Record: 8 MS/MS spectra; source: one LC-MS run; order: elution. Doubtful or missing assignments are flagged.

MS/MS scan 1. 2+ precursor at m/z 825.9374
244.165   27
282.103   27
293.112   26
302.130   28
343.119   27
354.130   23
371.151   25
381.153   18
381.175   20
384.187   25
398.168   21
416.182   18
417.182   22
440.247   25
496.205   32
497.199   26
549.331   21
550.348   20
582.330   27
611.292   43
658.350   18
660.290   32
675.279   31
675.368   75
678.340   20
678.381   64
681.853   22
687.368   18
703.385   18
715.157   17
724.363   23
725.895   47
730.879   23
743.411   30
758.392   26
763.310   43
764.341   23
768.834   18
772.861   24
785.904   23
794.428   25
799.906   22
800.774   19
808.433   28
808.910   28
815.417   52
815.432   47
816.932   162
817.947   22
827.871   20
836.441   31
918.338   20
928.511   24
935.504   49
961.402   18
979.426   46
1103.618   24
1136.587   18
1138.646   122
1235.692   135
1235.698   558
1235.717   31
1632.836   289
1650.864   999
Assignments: 244.165 (y2), 302.130 (b3), 384.187 (internal ATNP), 398.168 (b4-H2O), 416.182 (b4), 496.205 (b5-NH3), 675.368 (y11++), 687.368 (y5), 725.895 (y12++), 815.432 (y6), 816.932 (prec-H2O++), 836.441 (b8), 928.511 (y7), 1138.646 (y9), 1235.698 (y10), 1650.864 (prec)
Best hit: EATNPPIIQE(+57.02)EKPK (30%); EATNPPIIQEE(+57.02)KPK (30%); EATNPPIIQEEK(+57.02)PK (15%)
These differ only in where the modification sits.
Neutral mass: 1649.860 Da

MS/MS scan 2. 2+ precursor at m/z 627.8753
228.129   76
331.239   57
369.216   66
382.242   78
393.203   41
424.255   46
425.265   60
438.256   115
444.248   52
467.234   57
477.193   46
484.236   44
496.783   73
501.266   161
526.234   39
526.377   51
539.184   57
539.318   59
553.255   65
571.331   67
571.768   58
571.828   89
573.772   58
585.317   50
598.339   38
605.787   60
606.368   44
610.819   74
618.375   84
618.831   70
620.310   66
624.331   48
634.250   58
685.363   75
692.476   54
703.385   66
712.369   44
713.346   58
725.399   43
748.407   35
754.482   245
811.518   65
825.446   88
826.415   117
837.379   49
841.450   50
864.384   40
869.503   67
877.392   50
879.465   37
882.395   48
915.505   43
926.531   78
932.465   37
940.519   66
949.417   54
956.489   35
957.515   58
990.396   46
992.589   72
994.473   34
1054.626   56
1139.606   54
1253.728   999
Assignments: 484.236 (b4-NH3), 501.266 (b4), 571.331 (y10++), 571.828 (y10++ M+1), 712.369 (b6), 754.482 (y7), 825.446 (b7), 926.531 (y8), 1054.626 (y9)
Best hit: LSKD(+57.02)PNIVIAK (50%); LSK(+57.02)DPNIVIAK (20%)
These differ only in where the modification sits.
Neutral mass: 1253.736 Da

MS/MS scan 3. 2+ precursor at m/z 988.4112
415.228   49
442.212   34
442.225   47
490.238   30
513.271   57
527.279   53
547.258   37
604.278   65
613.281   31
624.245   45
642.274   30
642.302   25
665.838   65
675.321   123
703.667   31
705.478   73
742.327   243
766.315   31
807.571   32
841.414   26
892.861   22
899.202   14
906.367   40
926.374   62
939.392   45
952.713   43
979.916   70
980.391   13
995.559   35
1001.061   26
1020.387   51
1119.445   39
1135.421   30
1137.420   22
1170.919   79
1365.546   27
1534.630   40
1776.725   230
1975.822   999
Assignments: 442.225 (b4), 490.238 (y3), 547.258 (y4), 604.278 (y5), 613.281 (b6), 675.321 (y6), 742.327 (b7), 841.414 (b8), 939.392 (b9-NH3), 979.916 (prec-NH3++), 1020.387 (y9), 1135.421 (y10), 1776.725 (y16), 1975.822 (prec)
Best hit: (+57.02)-AAEINGEVDDDDAGGEWR (75%)
Neutral mass: 1974.808 Da

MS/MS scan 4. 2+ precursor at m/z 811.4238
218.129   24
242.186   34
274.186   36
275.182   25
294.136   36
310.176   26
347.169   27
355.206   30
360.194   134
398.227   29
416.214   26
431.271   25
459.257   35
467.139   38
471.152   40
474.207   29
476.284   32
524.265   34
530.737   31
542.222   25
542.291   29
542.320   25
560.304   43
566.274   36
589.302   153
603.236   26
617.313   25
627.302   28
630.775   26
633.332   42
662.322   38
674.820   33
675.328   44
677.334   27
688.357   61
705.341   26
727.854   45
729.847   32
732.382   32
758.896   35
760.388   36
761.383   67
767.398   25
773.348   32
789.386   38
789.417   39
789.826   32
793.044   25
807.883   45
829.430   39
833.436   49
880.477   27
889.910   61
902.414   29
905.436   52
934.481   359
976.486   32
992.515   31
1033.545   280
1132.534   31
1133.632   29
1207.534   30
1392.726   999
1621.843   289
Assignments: 459.257 (internal PYVV), 560.304 (internal PYVVT), 589.302 (b5), 688.357 (b6), 732.382 (y14++), 789.417 (b7), 833.436 (y8), 934.481 (y9), 1033.545 (y10), 1392.726 (y13), 1621.843 (prec)
Best hit: (+57.02)-TAPYVVTGSVDQTVK (40%)
Neutral mass: 1620.833 Da

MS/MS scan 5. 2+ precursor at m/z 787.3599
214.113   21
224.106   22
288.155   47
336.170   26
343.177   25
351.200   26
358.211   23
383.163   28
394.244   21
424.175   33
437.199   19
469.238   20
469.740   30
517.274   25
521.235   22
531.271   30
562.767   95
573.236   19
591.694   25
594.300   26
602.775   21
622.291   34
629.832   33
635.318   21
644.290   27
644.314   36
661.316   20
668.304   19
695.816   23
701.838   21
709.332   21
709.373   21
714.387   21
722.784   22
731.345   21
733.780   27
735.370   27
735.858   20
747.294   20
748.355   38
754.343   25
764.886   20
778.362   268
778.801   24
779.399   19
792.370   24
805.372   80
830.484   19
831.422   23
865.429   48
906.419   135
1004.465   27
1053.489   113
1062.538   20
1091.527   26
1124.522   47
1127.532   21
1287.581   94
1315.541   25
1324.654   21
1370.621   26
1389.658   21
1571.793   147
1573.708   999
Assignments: 383.163 (internal TGSH), 521.235 (b5), 562.767 (y9++), 644.290 (y10++), 661.316 (y4), 668.304 (b6), 748.355 (y5), 778.362 (prec-H2O++), 805.372 (y6), 906.419 (y7), 1053.489 (y8), 1124.522 (y9), 1287.581 (y10), 1370.621 (y11-H2O), 1573.708 (prec)
Best hit: (+57.02)-GATYAFTGSHYWR (65%)
Neutral mass: 1572.705 Da

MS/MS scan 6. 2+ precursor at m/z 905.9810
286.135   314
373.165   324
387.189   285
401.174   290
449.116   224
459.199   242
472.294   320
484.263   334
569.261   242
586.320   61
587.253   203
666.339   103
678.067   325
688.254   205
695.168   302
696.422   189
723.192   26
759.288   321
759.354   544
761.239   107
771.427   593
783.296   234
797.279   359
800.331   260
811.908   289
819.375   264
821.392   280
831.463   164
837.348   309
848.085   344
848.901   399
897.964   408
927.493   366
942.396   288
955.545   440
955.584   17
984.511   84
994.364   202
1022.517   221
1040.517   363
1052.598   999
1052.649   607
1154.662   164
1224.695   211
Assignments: 286.135 (b2), 387.189 (b3), 569.261 (b5-H2O), 587.253 (b5), 759.354 (b7), 771.427 (y8), 955.545 (y10), 1022.517 (b10-H2O), 1040.517 (b10), 1052.598 (y11), 1224.695 (y13)
Best hit: (+57.02)-DITAEATPALAQTLPGGK (25%); D(+57.02)ITAEATPALAQTLPGGK (5%)
These differ only in where the modification sits.
Neutral mass: 1809.947 Da

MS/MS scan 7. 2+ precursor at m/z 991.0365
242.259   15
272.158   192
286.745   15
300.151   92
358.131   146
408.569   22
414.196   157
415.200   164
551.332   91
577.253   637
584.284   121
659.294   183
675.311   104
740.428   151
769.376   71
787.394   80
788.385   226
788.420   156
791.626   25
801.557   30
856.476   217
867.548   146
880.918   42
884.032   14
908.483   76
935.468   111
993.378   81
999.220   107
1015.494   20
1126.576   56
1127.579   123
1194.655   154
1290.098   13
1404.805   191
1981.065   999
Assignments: 272.158 (a2), 300.151 (b2), 414.196 (b3), 577.253 (b4), 769.376 (b6-H2O), 787.394 (b6), 1126.576 (b9), 1194.655 (y11), 1404.805 (y13)
Best hit: (+57.02)-LENYPIPELGPNDVLLK (40%)
Neutral mass: 1980.058 Da

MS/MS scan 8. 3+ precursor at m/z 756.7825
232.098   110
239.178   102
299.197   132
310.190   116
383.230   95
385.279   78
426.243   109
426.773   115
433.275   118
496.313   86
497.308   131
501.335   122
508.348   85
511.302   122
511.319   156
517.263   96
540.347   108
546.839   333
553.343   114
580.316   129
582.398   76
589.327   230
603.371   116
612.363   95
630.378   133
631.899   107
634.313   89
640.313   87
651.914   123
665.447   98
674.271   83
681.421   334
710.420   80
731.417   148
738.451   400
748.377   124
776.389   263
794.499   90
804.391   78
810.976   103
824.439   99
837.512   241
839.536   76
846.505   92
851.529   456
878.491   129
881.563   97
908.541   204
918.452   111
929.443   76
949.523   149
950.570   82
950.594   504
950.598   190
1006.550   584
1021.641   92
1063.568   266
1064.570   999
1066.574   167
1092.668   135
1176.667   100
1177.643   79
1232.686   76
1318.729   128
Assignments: 496.313 (internal PTALI), 497.308 (b4), 501.335 (y4), 511.319 (b10++), 546.839 (b11++), 580.316 (y11-NH3++), 612.363 (y5-H2O), 630.378 (y5), 631.899 (b13++), 681.421 (b6), 731.417 (y6), 794.499 (b7), 810.976 (b17-H2O++), 851.529 (b8), 878.491 (y7), 949.523 (y8), 950.598 (b9), 1006.550 (y9), 1021.641 (b10), 1063.568 (y10), 1092.668 (b11), 1176.667 (y11), 1318.729 (y13)
Best hit: (+57.02)-IKPTALIGVAAIGGAFTEQILK (60%)
Neutral mass: 2267.326 Da

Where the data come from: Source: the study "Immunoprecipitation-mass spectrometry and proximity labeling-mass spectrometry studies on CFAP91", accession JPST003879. The sample under study is from Mus musculus. The study asks which proteins interact with or lie close to the radial spoke 3 protein CFAP91 in mouse testis and sperm. Testis lysates from wild-type mice and from Cfap91 knockout mice rescued with a CFAP91-BioID2-3xFLAG transgene were immunoprecipitated with anti-FLAG. Sperm from the same genotypes were biotin-labelled and streptavidin pull-downs were analysed by LC-MS/MS. Sample conditions: method: nanoLC-MS/MS, timsTOF Pro. The protease here was trypsin.